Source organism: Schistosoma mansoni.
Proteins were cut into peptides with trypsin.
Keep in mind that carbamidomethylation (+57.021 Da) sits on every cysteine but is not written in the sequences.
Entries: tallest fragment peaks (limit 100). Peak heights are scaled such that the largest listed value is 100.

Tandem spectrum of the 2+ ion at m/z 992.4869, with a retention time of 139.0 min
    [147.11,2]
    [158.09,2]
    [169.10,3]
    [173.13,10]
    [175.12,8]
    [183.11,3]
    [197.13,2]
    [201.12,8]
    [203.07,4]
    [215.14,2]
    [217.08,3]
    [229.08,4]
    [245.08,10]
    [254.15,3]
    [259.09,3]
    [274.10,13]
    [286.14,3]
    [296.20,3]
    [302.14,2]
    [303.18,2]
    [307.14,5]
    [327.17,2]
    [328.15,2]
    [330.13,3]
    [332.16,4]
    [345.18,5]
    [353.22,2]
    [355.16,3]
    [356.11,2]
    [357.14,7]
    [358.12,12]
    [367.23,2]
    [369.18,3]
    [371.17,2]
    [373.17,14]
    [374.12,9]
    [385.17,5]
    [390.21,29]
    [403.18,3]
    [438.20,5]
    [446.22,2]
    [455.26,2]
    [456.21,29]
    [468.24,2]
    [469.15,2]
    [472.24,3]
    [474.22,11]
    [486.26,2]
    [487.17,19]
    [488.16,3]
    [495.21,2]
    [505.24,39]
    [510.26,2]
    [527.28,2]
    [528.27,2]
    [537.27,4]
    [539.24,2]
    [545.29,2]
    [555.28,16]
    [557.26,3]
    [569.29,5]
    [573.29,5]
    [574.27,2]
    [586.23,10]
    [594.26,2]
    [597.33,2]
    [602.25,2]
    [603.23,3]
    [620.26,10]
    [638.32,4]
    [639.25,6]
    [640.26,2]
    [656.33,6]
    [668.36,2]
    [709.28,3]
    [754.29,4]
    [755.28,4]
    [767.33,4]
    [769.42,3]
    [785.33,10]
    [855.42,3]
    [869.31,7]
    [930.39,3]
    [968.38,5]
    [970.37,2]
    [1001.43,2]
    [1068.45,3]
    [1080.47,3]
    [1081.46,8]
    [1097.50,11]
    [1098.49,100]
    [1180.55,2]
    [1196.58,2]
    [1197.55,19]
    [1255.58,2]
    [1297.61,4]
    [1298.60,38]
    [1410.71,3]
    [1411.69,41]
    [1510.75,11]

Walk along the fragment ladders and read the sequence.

The precursor has m/z 992.4869 and charge 2+, which gives a neutral mass of 1982.959 Da.

Reading the y ions from the C-terminus, with water plus a proton (19.018) as the start:
y1 175.12: +156.10 = R
y2 303.18: +128.06 = Q
y3 390.21: +87.03 = S
y4 505.24: +115.03 = D
y5 620.26: +115.02 = tentatively D
y6 767.33: +147.07 = F
y7 930.39: +163.06 = Y
y8 1001.43: +71.04 = A
y9 1098.49: +97.06 = P
y10 1197.55: +99.06 = V
y11 1298.60: +101.05 = T
y12 1411.69: +113.09 = L/I
y13 1510.75: +99.06 = V
The last y ion falls 473.22 short of MH+, which corresponds to an unassigned stretch

Start at 1.007 (a proton) and follow the b series from the N-terminus:
b2 201.12: +200.11 = a gap, perhaps L/I + S, or T + V
b4 403.18: +202.06 = a gap, perhaps A + M, or D + S
b5 474.22: +71.04 = A
b6 573.29: +99.07 = V

Result: [gap 200.11][gap 202.06]AVLTVPAYF[gap 115.02]DSQR, incomplete where a mass is shown. Any L could be I.

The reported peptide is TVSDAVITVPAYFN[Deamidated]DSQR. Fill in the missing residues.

200.11 Da is TV, whose residues add up to 200.116.
202.06 Da is SD, whose residues add up to 202.059.
115.02 Da is N[Deamidated], whose residues add up to 115.027.
The peptide's calculated mass is 1982.959 Da.

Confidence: 0.99
Fragment annotation: 158.09: y_1-NH3 | 169.10: int(PA) | 173.13: a_2 | 175.12: y_1 | 183.11: b_2-H2O | 197.13: int(VP) | 201.12: b_2 | 203.07: int(SD) | 215.14: int(IT) | 274.10: int(SDA) | 302.14: int(VSD) | 303.18: y_2 | 332.16: int(PAY) | 373.17: int(VSDA) | 385.17: b_4-H2O | 390.21: y_3 | 403.18: b_4 | 446.22: a_5 | 456.21: b_5-H2O | 474.22: b_5 | 505.24: y_4 | 545.29: a_6 | 555.28: b_6-H2O | 573.29: b_6 | 594.26: int(PAYFN[Deamidated]) | 602.25: y_5-H2O | 603.23: y_5-NH3 | 620.26: y_5 | 668.36: b_7-H2O | 709.28: int(PAYFN[Deamidated]D) | 767.33: y_6 | 930.39: y_7 | 1001.43: y_8 | 1080.47: y_9-H2O | 1081.46: y_9-NH3 | 1098.49: y_9 | 1197.55: y_10 | 1298.60: y_11 | 1411.69: y_12 | 1510.75: y_13